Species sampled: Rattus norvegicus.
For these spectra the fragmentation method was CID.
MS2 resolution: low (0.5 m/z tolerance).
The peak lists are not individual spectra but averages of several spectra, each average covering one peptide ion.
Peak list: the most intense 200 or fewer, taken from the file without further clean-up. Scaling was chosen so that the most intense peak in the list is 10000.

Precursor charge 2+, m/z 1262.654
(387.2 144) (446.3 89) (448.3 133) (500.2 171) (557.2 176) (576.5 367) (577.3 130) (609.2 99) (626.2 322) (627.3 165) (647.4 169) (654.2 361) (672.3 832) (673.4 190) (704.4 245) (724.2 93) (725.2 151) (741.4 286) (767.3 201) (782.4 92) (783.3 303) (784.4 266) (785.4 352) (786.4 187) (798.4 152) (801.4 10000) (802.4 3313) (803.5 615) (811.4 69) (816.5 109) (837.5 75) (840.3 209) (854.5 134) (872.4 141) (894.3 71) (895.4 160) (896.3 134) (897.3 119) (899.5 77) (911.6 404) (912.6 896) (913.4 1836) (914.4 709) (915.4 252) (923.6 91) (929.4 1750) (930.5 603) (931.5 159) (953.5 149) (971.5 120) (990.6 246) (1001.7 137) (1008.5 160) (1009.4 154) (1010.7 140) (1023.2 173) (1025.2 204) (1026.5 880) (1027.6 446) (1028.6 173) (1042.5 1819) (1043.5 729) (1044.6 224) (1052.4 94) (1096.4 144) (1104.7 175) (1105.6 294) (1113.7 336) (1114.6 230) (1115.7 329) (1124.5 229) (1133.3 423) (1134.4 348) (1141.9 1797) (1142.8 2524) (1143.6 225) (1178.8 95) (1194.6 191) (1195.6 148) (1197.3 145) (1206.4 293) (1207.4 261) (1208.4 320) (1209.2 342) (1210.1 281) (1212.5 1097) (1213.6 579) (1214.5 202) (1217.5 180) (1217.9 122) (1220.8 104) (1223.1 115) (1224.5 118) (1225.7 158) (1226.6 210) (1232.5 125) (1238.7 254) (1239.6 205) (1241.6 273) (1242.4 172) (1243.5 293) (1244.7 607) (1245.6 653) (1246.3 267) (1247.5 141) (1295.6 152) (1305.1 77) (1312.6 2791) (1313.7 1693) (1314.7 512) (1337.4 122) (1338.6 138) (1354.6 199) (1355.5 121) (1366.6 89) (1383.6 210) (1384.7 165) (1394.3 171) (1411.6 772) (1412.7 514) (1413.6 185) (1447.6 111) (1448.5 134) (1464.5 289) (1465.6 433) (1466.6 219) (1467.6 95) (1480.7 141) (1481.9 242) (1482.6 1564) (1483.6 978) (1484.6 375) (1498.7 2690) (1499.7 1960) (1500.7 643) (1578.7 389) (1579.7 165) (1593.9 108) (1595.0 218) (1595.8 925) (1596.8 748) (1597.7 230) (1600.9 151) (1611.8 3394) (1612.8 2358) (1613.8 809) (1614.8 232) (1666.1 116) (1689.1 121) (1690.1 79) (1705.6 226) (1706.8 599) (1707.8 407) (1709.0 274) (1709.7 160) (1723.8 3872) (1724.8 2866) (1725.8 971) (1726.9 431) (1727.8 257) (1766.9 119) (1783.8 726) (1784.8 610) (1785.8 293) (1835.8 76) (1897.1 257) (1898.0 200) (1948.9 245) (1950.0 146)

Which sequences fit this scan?
- LKPEC[Carbamidomethyl]LGDISVGNVLQPGAGAAMAR	near certain, 99%

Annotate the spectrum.
704.4 -> y8 | 741.4 -> b6 | 783.3 -> y9-H2O | 801.4 -> y9 | 802.4 -> y9 iso1 | 913.4 -> b8 | 914.4 -> b8 iso1 | 929.4 -> y10 | 930.5 -> y10 iso1 | 1026.5 -> b9 | 1027.6 -> b9 iso1 | 1042.5 -> y11 | 1043.5 -> y11 iso1 | 1124.5 -> y12-NH3 | 1141.9 -> y23^2 | 1212.5 -> b11 | 1213.6 -> b11 iso1 | 1241.6 -> a12 | 1312.6 -> y14 | 1313.7 -> y14 iso1 | 1383.6 -> b13 | 1384.7 -> b13 iso1 | 1411.6 -> y15 | 1412.7 -> y15 iso1 | 1465.6 -> b14-NH3 | 1466.6 -> b14-NH3 iso1 | 1482.6 -> b14 | 1483.6 -> b14 iso1 | 1498.7 -> y16 | 1499.7 -> y16 iso1 | 1578.7 -> b15-NH3 | 1579.7 -> b15-NH3 iso1 | 1595.8 -> b15 | 1596.8 -> b15 iso1 | 1611.8 -> y17 | 1612.8 -> y17 iso1 | 1706.8 -> b16-NH3 | 1707.8 -> b16-NH3 iso1 | 1723.8 -> b16 | 1724.8 -> b16 iso1 | 1783.8 -> y19 | 1784.8 -> y19 iso1 | 1948.9 -> b19 | 1950.0 -> b19 iso1

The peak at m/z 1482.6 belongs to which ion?
The peak at m/z 1482.6 comes from b14, that is, the first 14 residues (LKPECLGDISVGNV), charge 1+.

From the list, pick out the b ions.
b6, b8, b9, b11, b13, b14, b15, b16 and b19.

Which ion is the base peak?
m/z: 801.4 | Ion: y9 | Description: the last 9 residues (PGAGAAMAR), charge 1+

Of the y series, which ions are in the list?
y8, y9, y10, y11, y14, y15, y16, y17, y19 and y23.